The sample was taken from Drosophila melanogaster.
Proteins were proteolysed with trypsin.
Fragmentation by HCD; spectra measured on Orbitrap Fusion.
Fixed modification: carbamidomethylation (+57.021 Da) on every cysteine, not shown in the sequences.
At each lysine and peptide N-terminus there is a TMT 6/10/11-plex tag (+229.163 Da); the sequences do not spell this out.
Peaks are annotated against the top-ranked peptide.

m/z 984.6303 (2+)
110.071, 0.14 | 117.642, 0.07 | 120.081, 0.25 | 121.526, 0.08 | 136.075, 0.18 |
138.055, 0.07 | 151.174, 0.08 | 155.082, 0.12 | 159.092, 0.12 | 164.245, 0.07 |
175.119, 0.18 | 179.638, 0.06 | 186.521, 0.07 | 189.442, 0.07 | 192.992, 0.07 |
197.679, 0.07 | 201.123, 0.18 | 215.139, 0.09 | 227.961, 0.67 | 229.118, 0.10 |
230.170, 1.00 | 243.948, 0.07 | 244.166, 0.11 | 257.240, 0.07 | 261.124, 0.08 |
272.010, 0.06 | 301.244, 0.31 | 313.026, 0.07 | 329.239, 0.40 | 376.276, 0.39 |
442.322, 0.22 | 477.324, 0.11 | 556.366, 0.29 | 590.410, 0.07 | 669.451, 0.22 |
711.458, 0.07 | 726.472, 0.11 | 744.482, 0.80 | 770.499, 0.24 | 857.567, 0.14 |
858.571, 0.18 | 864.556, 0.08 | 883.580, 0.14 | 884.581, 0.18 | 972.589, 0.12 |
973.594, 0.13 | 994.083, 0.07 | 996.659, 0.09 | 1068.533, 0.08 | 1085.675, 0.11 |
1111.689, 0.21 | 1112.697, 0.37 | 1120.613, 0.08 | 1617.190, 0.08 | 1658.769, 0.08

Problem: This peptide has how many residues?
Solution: Its length is 14 residues.

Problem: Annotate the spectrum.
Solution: 376.276: y1+ +K | 477.324: y2+ +T | 590.410: y3+ +L | 744.482: y5+ +PG | 857.567: y6+ +L | 972.589: y7+ +D | 1085.675: y8+ +I | 329.239: b1+ +V | 442.322: b2+ +L | 556.366: b3+ +N | 669.451: b4+ +L | 770.499: b5+ +T | 883.580: b6+ +L | 996.659: b7+ +I | 1111.689: b8+ +D | 726.472: y5-H2O+ | 301.244: a1+ | 155.082: int PG | 201.123: int ID-CO | 215.139: int LT | 229.118: int ID | 230.170: tag ion | 973.594: y7+ 13C

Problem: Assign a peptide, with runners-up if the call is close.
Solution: VLNLTLIDLPGLTK
Conf.: high

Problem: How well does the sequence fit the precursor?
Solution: The m/z calculates to 984.6291, so the error is +1.2 ppm.

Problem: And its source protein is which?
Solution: Dynamin (shi, P27619), residues 124 to 137 (shared; other genes: 1).